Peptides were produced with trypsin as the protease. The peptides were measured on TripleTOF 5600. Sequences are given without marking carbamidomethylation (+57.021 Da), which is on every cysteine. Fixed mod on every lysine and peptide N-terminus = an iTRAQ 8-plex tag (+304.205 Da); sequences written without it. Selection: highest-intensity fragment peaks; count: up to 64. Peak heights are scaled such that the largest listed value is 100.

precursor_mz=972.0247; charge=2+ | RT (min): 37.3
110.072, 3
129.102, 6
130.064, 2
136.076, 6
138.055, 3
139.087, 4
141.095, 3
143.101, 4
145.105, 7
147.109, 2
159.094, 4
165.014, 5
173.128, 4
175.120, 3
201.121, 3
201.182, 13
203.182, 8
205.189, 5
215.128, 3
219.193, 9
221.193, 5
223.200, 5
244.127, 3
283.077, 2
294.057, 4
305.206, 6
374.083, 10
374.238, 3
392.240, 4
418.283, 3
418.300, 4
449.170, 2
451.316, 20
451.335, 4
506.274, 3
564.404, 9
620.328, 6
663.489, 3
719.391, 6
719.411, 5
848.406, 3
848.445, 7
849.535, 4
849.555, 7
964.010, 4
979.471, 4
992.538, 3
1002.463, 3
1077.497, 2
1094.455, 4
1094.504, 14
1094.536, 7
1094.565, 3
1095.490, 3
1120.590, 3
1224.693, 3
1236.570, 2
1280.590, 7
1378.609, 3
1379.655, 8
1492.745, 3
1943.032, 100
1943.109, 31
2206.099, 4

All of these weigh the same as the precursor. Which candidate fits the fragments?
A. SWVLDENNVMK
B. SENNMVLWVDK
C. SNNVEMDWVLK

C fits best. Matched fragment ions of the b and y series: 3 for A, 4 for B and 12 for C.

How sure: confident
Fragment ions:
Imm-W 159.094
b1 392.240
y1 451.316
y2 564.404
b3 620.328
b4 719.391
b5 848.445
y4 849.555
b6 979.471
b7-NH3 1077.497
b7 1094.504
b8 1280.590
b9 1379.655
b10 1492.745